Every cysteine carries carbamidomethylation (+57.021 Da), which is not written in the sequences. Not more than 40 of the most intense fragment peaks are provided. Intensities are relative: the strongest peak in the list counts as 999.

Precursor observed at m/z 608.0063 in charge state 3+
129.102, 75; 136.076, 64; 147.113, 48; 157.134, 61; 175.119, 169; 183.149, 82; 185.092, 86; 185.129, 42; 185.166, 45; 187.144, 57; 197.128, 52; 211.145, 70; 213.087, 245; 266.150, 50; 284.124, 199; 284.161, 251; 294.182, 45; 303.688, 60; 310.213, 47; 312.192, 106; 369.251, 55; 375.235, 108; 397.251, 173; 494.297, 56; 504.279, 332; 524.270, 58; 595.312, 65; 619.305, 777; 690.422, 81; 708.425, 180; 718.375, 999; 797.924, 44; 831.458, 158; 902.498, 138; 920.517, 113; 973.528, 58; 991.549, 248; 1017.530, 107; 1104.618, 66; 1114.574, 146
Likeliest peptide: SPVLPITPDAIVDETVR
Estimated probability: 0.98
Competing matches: n/a
Molecular formula: C81H136N20O27 | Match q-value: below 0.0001 | Precursor neutral mass: 1820.997 Da | Order not fixed by the main ion series: S1-P2, I6-T7, T15-V16
Matched peaks: 175.119 = y1 +R, 375.235 = y3 +TV, 504.279 = y4 +E, 619.305 = y5 +D, 718.375 = y6 +V, 831.458 = y7 +I, 902.498 = y8 +A, 1017.530 = y9 +D, 1114.574 = y10 +P, 185.092 = b2 +SP, 284.161 = b3 +V, 397.251 = b4 +L, 494.297 = b5 +P, 708.425 = b7 +IT, 920.517 = b9 +PD, 991.549 = b10 +A, 1104.618 = b11 +I, 266.150 = b3-H2O, 690.422 = b7-H2O, 973.528 = b10-H2O, 369.251 = a4, 157.134 = internal AI-CO, 183.149 = internal LP-CO, 185.129 = internal AI, 197.128 = internal PV, 211.145 = internal LP, 213.087 = internal PD, 284.124 = internal PDA, 294.182 = internal PIT-H2O, 310.213 = internal PVL, 312.192 = internal PIT, 524.270 = internal PITPD, 595.312 = internal PITPDA

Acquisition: organism=Burkholderia sp. H5.7(2011). Two Burkholderia strains isolated from uranium-contaminated soil were grown in microcosms with or without uranyl nitrate to study how they cope with uranium stress. Cell proteomes from treated and untreated cultures at day 1, the time of maximum uranium depletion, were compared by label-free shotgun proteomics alongside genome sequencing. Recorded for this sample: strain: SRS-46; genome: SAMN08567954; material: cells; treatment: uranyl nitrate; dose: 1000 µM uranium; time: 1 day; medium: 4 M medium with 0.04% yeast extract. Digestion protease: trypsin. Tandem mass spectra were obtained on Q Exactive.